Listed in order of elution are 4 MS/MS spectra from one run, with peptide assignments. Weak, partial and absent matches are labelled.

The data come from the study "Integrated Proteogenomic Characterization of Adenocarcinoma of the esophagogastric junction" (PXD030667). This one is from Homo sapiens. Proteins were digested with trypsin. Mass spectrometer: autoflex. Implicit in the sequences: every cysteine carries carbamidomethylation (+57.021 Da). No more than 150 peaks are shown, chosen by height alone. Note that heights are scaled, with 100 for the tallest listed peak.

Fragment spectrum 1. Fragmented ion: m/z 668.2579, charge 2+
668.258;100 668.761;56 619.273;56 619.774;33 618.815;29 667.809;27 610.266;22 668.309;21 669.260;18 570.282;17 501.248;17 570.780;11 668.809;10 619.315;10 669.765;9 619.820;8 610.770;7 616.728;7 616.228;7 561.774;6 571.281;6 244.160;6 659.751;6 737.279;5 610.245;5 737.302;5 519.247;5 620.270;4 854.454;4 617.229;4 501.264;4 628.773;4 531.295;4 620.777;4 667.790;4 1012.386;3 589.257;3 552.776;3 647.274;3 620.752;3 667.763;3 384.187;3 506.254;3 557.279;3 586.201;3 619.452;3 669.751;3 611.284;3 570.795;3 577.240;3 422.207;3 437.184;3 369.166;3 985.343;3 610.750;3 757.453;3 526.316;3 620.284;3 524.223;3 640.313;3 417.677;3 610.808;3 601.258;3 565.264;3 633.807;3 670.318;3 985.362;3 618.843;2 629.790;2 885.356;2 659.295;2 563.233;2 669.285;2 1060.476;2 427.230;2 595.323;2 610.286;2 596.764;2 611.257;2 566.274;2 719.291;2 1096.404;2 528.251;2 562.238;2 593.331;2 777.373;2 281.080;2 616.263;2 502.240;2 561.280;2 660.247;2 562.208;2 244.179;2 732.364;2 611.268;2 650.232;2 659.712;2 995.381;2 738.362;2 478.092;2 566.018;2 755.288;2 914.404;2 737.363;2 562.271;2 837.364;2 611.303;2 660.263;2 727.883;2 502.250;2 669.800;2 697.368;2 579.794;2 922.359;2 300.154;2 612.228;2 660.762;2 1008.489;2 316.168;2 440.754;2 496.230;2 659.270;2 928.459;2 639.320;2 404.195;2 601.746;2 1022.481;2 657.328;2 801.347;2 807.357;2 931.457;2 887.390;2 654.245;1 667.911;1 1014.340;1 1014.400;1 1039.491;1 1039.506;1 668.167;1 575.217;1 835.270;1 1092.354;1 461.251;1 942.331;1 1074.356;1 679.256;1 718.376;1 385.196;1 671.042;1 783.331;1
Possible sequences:
1) RS[Phospho]LSGSS[Phospho]PCPK (confidence 55%)
2) RS[Phospho]LSGS[Phospho]SPCPK (confidence 30%)
3) RSLS[Phospho]GSS[Phospho]PCPK (confidence 5%)
Species: Homo sapiens
Fragment matches for the first candidate:
404.20 → y3
417.68 → b8-H3PO4++
437.18 → b3
496.23 → a4
501.25 → y4
502.25 → y4 iso1
524.22 → b4
563.23 → b5-H2O
586.20 → b10-H2O++
619.27 → p-H3PO4++
619.77 → p-H3PO4++ iso1
620.27 → p-H3PO4++ iso2
620.78 → p-H3PO4++ iso3
650.23 → y5-H2O
659.75 → p-NH3++
660.25 → p-NH3++ iso1
668.26 → p++
668.76 → p++ iso1
669.26 → p++ iso2
669.77 → p++ iso3
737.28 → y6-H2O
737.30 → b7-H3PO4
755.29 → y6
801.35 → y8-H3PO4
835.27 → b7
995.38 → y9-NH3
1074.36 → b9-H2O
1092.35 → b9

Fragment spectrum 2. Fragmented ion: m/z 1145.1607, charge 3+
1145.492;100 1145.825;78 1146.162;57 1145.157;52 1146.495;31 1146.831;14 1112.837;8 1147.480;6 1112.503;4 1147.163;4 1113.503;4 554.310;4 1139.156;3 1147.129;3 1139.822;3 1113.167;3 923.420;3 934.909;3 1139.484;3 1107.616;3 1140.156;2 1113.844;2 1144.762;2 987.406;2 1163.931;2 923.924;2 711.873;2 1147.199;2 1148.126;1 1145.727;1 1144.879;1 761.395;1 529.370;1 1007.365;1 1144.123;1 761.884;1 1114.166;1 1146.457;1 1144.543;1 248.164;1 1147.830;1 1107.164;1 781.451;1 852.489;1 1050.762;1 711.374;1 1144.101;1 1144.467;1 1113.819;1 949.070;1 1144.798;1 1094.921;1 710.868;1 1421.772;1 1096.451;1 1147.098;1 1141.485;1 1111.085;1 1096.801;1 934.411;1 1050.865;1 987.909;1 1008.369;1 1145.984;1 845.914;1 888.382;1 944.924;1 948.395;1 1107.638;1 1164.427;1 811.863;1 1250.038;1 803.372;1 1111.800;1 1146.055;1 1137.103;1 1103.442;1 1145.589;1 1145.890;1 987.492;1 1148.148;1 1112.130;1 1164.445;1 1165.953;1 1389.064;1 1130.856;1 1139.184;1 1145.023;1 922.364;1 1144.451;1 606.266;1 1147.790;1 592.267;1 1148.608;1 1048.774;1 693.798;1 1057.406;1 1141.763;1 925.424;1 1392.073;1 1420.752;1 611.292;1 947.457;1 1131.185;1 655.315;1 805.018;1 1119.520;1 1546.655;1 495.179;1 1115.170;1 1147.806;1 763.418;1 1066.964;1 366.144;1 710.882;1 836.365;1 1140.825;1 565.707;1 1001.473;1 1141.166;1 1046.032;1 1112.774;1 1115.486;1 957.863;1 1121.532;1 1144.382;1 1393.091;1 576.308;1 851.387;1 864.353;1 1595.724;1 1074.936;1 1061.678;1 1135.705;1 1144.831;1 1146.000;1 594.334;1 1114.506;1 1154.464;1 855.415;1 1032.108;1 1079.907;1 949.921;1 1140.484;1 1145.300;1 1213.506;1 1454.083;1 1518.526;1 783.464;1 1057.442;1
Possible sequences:
1) GERPTMQEQEDS[Phospho]EEGETPTDPSAAHDGIVIK (confidence 65%)
2) GERPT[Phospho]MQEQEDSEEGETPTDPSAAHDGIVIK (confidence 20%)
Species: Homo sapiens
Fragment matches for the first candidate:
529.37 → y5
554.31 → y11++
710.88 → y14++
761.40 → y15++
781.45 → y7
845.91 → y17-NH3++
852.49 → y8
1007.37 → b17++
1057.44 → b19-H3PO4++
1066.96 → y20++
1107.62 → y11
1112.50 → p-H3PO4+++
1112.84 → p-H3PO4+++ iso1
1113.17 → p-H3PO4+++ iso2
1113.50 → p-H3PO4+++ iso3
1115.49 → y21-H2O++
1139.16 → p-H2O+++
1139.48 → p-H2O+++ iso1
1139.82 → p-H2O+++ iso2
1140.16 → p-H2O+++ iso3
1145.16 → p+++
1145.49 → p+++ iso1
1145.83 → p+++ iso2
1163.93 → b20++
1164.43 → b20++ iso1
1420.75 → y14

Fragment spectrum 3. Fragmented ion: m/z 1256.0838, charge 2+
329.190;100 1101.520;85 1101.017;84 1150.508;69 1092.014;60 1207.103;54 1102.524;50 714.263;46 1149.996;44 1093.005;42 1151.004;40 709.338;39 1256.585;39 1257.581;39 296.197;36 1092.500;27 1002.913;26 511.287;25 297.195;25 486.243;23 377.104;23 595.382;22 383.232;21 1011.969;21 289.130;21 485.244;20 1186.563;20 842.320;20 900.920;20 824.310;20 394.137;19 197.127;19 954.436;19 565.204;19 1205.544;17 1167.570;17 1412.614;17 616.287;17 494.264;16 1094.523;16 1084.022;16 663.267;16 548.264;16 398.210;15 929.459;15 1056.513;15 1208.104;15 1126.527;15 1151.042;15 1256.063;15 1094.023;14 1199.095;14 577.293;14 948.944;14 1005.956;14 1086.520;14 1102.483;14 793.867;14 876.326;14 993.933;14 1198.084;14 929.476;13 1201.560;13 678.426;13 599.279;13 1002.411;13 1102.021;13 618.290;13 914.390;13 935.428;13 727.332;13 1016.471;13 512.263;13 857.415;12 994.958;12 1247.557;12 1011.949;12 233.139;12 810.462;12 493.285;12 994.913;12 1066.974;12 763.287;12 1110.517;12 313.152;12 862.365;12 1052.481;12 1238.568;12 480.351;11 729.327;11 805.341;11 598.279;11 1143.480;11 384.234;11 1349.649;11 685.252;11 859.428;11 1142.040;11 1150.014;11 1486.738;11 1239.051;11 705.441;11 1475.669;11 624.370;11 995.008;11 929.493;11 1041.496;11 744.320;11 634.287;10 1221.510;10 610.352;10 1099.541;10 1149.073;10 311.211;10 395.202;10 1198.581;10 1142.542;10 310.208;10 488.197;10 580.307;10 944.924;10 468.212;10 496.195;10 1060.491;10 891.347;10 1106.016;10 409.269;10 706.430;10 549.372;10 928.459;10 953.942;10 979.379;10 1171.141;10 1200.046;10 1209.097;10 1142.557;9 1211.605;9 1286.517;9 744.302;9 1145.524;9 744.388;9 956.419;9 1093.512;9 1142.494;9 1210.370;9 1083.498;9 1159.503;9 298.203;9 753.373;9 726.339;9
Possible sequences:
1) IVPVVSQSECKEEALQMSS[Phospho]PGR (confidence 98%)
Mass error: -0.6 ppm
Explained intensity: 29%
Species: Homo sapiens
Fragment matches:
296.20 → int. VPV
310.21 → b3
329.19 → y3
398.21 → y4-H3PO4
485.24 → y5-H3PO4
496.20 → y4
511.29 → int. PVVSQ
565.20 → y5-H2O
595.38 → b6
616.29 → y6-H3PO4
705.44 → b7-H2O
714.26 → y6
810.46 → b8
824.31 → y7-H2O
842.32 → y7
857.42 → y8-H3PO4
928.46 → y9-H3PO4
1002.41 → y17++
1002.91 → y17++ iso1
1052.48 → y19-H3PO4++
1099.54 → b10
1101.02 → y20-H3PO4++
1101.52 → y20-H3PO4++ iso1
1102.02 → y20-H3PO4++ iso2
1150.01 → y20++
1186.56 → y11-H3PO4
1207.10 → p-H3PO4++
1247.56 → p-NH3++
1412.61 → y12

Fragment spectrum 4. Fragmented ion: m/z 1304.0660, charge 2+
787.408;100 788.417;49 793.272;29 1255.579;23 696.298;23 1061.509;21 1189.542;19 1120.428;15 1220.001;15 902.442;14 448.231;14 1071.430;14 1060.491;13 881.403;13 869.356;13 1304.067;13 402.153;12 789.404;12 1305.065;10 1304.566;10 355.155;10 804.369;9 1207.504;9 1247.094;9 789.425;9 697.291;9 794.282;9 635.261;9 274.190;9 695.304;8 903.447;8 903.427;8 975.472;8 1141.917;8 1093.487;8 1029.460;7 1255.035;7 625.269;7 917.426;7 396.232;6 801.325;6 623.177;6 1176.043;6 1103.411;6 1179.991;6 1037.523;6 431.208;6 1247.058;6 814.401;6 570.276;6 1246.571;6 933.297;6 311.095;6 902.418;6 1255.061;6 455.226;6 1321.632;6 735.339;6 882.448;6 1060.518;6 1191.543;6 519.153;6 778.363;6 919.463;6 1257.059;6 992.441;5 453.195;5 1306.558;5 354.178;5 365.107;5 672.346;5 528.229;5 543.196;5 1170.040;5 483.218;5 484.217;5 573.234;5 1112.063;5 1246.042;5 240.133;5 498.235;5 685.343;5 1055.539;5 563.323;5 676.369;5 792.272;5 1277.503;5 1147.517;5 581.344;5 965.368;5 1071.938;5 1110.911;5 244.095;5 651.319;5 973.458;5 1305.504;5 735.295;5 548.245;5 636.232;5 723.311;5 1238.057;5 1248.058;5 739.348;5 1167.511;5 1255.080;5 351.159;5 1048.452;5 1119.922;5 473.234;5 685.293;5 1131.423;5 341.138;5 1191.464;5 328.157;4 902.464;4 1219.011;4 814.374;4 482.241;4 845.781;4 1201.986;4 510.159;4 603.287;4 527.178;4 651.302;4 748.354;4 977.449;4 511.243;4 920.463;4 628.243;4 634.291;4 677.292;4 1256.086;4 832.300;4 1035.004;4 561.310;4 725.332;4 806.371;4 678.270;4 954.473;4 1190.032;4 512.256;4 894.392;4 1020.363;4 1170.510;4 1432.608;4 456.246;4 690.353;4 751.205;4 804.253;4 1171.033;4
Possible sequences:
1) LGPQDS[Phospho]DPTEANLESADPELCIR (confidence 95%)
Mass error: -1.3 ppm
Explained intensity: 35%
Species: Homo sapiens
Fragment matches:
396.23 → b4
431.21 → y3-NH3
448.23 → y3
511.24 → b5
561.31 → y4
672.35 → y5-H2O
690.35 → y5
695.30 → b7-H3PO4
735.34 → y13-H2O++
787.41 → y6
788.42 → y6 iso1
789.43 → y6 iso2
793.27 → b7
794.28 → b7 iso1
902.44 → y7
903.45 → y7 iso1
973.46 → y8
1060.52 → y9
1093.49 → b11-H3PO4
1103.41 → b10-NH3
1120.43 → b10
1170.04 → y21-H3PO4++
1189.54 → y10
1191.46 → b11
1207.50 → b12-H3PO4
1219.01 → y21++
1255.08 → p-H3PO4++
1304.07 → p++
1304.57 → p++ iso1
1305.07 → p++ iso2